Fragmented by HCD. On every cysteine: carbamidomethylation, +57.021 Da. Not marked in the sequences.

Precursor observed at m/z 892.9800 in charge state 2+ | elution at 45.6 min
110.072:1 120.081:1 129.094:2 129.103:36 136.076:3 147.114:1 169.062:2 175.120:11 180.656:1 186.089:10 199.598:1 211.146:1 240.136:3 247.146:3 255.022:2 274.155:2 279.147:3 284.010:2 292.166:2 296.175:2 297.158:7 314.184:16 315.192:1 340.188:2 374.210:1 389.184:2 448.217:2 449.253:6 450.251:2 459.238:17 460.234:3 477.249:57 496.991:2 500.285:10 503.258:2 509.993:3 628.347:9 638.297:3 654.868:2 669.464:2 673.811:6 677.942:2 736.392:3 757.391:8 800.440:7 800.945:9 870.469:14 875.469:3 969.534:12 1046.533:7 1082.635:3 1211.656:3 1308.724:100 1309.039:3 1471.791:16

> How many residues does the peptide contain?
Length: 15 residues.

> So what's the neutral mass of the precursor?
Result 1783.945 Da; calc: (m/z − 1.00728) × 2.

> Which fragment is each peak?
y(1) +R at 175.120, y(4) +PLD at 500.285, y(5) +Q at 628.347, y(6) +E at 757.391, y(7) +L at 870.469, y(8) +V at 969.534, y(9) +L at 1082.635, y(10) +E at 1211.656, y(11) +P at 1308.724, y(11)²⁺ at 654.868, y(12) +Y at 1471.791, y(12)²⁺ at 736.392, y(13)²⁺ +K at 800.440, b(2) +GQ at 186.089, b(3) +K at 314.184, b(4) +Y at 477.249, b(2)-NH3 at 169.062, b(3)-H2O at 296.175, b(3)-NH3 at 297.158, b(4)-H2O at 459.238, b(8)-H2O²⁺ at 449.253, internal PL at 211.146, internal KY at 292.166, internal PEL at 340.188, Imm-Y at 136.076, y(13)²⁺ isotope at 800.945

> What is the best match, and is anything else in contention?
1) GQKYPELVLEQPLDR (confidence 90%)